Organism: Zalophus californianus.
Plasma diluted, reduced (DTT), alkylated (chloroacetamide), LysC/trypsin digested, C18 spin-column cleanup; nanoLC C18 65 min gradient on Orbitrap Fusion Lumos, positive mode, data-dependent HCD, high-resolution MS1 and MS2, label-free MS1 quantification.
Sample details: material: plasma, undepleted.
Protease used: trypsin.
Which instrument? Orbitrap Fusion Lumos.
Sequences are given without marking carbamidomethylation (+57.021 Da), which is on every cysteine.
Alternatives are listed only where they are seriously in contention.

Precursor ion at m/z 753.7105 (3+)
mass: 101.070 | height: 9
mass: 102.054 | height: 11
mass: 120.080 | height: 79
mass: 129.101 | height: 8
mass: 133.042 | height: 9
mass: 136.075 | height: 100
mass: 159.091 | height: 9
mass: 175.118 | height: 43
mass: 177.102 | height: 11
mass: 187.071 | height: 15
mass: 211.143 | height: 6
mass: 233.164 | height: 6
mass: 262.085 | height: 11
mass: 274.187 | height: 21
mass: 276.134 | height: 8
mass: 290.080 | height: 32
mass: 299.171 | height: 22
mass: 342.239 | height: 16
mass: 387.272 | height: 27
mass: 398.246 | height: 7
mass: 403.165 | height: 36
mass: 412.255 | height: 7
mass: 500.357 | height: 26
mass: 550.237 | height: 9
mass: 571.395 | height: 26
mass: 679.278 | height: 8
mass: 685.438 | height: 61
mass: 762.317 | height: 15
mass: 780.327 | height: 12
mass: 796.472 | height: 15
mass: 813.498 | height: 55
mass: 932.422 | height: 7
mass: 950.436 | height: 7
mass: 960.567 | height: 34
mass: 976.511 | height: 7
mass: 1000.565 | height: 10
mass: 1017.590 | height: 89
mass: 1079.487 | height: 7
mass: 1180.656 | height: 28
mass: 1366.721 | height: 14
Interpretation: CELFETLGEYGFQNALLVR
Match probability: 99%
Not ruled out: nothing close
Modified residues: only the fixed ones
Elemental formula: C102H155N25O31S
Monoisotopic mass: 2258.1042 Da
Precursor mass error: +2.4 ppm
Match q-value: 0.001
Taxon: Zalophus californianus
Residues whose order the peaks leave open: C1-E2
Marked peaks:
101.070: imm(Q)
102.054: imm(E)
120.080: imm(F)
133.042: a1
136.075: imm(Y)
175.118: y1
187.071: int GE
262.085: a2
274.187: y2
276.134: int FQ
290.080: b2
299.171: int NAL
387.272: y3
403.165: b3
412.255: int NALL
500.357: y4
550.237: b4
571.395: y5
679.278: b5
685.438: y6
762.317: b6-H2O
780.327: b6
796.472: y7-NH3
813.498: y7
932.422: b8-H2O
950.436: b8
960.567: y8
976.511: y17-H2O²⁺
1000.565: y9-NH3
1017.590: y9
1079.487: b9
1180.656: y10
1366.721: y12